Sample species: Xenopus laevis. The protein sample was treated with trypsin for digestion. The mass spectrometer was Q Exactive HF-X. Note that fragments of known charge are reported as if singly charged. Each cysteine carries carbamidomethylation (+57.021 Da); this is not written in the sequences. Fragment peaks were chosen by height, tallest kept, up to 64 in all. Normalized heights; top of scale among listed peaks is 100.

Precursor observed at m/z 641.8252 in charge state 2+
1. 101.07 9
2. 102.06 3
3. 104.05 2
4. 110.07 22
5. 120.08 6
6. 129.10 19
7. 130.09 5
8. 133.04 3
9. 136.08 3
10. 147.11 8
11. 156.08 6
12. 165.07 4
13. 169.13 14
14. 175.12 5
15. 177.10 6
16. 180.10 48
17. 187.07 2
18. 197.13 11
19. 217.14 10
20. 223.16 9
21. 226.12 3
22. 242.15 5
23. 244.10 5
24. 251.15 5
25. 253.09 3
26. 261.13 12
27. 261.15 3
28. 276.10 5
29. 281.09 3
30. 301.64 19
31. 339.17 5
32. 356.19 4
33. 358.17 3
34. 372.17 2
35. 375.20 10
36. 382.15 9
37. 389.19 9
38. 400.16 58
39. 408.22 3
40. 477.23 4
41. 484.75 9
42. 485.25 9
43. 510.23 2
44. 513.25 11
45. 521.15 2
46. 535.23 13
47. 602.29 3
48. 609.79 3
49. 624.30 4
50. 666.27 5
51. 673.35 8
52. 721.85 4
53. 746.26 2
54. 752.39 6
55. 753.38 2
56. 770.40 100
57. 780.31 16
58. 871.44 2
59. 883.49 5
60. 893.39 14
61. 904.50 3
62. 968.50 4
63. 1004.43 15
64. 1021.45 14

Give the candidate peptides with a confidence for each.
FDHIPPVNSEK
ID confidence: 0.99

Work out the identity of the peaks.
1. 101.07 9 ?
2. 102.06 3 imm E
3. 104.05 2 ?
4. 110.07 22 imm H
5. 120.08 6 imm F
6. 129.10 19 y1-H2O
7. 130.09 5 y1-NH3
8. 133.04 3 ?
9. 136.08 3 ?
10. 147.11 8 y1
11. 156.08 6 ?
12. 165.07 4 ?
13. 169.13 14 ?
14. 175.12 5 ?
15. 177.10 6 ?
16. 180.10 48 ?
17. 187.07 2 ?
18. 197.13 11 ?
19. 217.14 10 ?
20. 223.16 9 ?
21. 226.12 3 ?
22. 242.15 5 ?
23. 244.10 5 ?
24. 251.15 5 ?
25. 253.09 3 ?
26. 261.13 12 ?
27. 261.15 3 ?
28. 276.10 5 ?
29. 281.09 3 ?
30. 301.64 19 ?
31. 339.17 5 ?
32. 356.19 4 ?
33. 358.17 3 ?
34. 372.17 2 a3
35. 375.20 10 ?
36. 382.15 9 b3-H2O
37. 389.19 9 ?
38. 400.16 58 b3
39. 408.22 3 int PPVN
40. 477.23 4 y4
41. 484.75 9 ?
42. 485.25 9 a4
43. 510.23 2 ?
44. 513.25 11 b4
45. 521.15 2 ?
46. 535.23 13 ?
47. 602.29 3 ?
48. 609.79 3 ?
49. 624.30 4 int PPVNSE
50. 666.27 5 ?
51. 673.35 8 y6
52. 721.85 4 ?
53. 746.26 2 ?
54. 752.39 6 y7-H2O
55. 753.38 2 y7-NH3
56. 770.40 100 y7
57. 780.31 16 ?
58. 871.44 2 ?
59. 883.49 5 y8
60. 893.39 14 ?
61. 904.50 3 ?
62. 968.50 4 ?
63. 1004.43 15 ?
64. 1021.45 14 ?